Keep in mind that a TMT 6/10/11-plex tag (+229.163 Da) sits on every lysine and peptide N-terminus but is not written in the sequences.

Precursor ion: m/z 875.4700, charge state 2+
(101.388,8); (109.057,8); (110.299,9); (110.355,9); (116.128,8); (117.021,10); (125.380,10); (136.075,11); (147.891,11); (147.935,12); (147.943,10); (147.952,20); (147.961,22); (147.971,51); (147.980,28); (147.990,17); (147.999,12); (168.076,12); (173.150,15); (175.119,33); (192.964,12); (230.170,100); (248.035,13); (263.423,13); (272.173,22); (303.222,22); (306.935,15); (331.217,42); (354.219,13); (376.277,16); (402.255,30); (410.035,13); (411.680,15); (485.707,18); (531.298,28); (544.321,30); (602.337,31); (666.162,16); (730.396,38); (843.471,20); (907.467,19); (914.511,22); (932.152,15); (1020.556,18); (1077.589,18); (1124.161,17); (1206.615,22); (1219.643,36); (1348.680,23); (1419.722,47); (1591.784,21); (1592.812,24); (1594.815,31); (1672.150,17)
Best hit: TAEAQLAYELQGAR (confidence 99%)
Molecular formula: C73[13C]4H125N20[15N]O25
Calculated mass: 1748.9260 Da
Precursor error: -0.3 ppm
Intensity explained: 51%
Taxon: Canis lupus
Annotated peaks:
175.119 → y1
544.321 → y5
907.467 → y8
1020.556 → y9
1219.643 → y11
1348.680 → y12
1419.722 → y13
331.217 → b1
402.255 → b2
531.298 → b3
602.337 → b4
730.396 → b5
843.471 → b6
914.511 → b7
1077.589 → b8
1206.615 → b9
303.222 → a1
136.075 → Y immonium
230.170 → cleaved tag

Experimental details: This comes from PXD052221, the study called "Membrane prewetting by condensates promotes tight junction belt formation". The sample was obtained from Canis lupus familiaris. Experimental condition: strain: MDCK-II. The peptides result from digestion with trypsin. The instrument was Orbitrap Fusion Lumos.